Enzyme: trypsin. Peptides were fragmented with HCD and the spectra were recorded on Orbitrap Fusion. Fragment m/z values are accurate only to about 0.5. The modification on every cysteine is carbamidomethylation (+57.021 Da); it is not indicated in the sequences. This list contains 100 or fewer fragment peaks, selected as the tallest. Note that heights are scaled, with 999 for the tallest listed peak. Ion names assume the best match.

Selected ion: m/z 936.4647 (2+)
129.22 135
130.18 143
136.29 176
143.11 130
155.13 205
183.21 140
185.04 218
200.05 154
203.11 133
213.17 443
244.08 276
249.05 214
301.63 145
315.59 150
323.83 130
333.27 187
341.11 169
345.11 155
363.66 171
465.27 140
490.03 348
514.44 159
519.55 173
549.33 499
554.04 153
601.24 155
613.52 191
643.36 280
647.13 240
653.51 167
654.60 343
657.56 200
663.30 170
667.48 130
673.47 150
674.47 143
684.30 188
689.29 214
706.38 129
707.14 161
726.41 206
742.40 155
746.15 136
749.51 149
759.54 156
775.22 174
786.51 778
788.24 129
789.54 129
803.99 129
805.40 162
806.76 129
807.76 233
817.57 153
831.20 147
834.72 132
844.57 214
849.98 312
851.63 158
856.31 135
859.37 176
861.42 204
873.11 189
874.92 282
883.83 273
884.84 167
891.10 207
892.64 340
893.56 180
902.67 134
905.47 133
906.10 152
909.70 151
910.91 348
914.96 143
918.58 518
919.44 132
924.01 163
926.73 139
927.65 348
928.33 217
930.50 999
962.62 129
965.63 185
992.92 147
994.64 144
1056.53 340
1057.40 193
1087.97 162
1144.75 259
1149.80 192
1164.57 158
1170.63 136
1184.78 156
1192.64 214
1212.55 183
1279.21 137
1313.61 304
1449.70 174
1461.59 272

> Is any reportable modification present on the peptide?
None to report.

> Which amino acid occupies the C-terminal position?
Lysine, written K.

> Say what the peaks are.
a2+ at 185.04 | b2+ at 213.17 | y3+ at 333.27 | y5+ at 549.33 | y11++ at 657.56 | y7+ at 749.51 | prec-H2O++ at 927.65 | y9+ at 1056.53 | y9+ isotope at 1057.40 | y11+ at 1313.61

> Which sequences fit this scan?
VLAQFEQFCTVSESVK [99%]

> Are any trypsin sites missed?
Missed sites: 0.

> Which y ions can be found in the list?
y3, y5, y7, y9 and y11.

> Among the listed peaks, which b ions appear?
b2.